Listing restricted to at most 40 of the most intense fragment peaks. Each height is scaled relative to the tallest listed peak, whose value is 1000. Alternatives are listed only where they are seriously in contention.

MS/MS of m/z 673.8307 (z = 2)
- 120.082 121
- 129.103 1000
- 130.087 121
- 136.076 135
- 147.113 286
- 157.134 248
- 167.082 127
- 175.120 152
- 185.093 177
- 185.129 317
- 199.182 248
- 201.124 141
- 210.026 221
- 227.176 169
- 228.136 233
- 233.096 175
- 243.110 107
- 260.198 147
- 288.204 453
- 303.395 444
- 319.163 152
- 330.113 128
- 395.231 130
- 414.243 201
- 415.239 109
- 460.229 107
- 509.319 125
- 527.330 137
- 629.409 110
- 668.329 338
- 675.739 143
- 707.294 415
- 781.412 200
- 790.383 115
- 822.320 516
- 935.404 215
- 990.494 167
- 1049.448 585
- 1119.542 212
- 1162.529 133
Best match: ALINLDSC[Carbamidomethyl]GNGGR (confidence 0.99)
Matched intensity: 30% | Bond coverage: 7 of 12 | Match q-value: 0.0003 | Observed mass: 1345.647 Da
Peak identities:
- 120.082 121 "unassigned"
- 129.103 1000 "unassigned"
- 130.087 121 "unassigned"
- 136.076 135 "unassigned"
- 147.113 286 "unassigned"
- 157.134 248 "a2"
- 167.082 127 "unassigned"
- 175.120 152 "y1"
- 185.093 177 "unassigned"
- 185.129 317 "b2"
- 199.182 248 "unassigned"
- 201.124 141 "unassigned"
- 210.026 221 "unassigned"
- 227.176 169 "unassigned"
- 228.136 233 "unassigned"
- 233.096 175 "unassigned"
- 243.110 107 "unassigned"
- 260.198 147 "unassigned"
- 288.204 453 "unassigned"
- 303.395 444 "unassigned"
- 319.163 152 "unassigned"
- 330.113 128 "unassigned"
- 395.231 130 "b4-NH3"
- 414.243 201 "unassigned"
- 415.239 109 "unassigned"
- 460.229 107 "y5"
- 509.319 125 "unassigned"
- 527.330 137 "unassigned"
- 629.409 110 "unassigned"
- 668.329 338 "unassigned"
- 675.739 143 "unassigned"
- 707.294 415 "y7"
- 781.412 200 "unassigned"
- 790.383 115 "unassigned"
- 822.320 516 "y8"
- 935.404 215 "y9"
- 990.494 167 "unassigned"
- 1049.448 585 "y10"
- 1119.542 212 "unassigned"
- 1162.529 133 "y11"

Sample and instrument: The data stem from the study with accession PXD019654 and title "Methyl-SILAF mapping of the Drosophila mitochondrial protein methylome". Species: Drosophila melanogaster. Digestion was done with trypsin. Fragment ions were generated by HCD.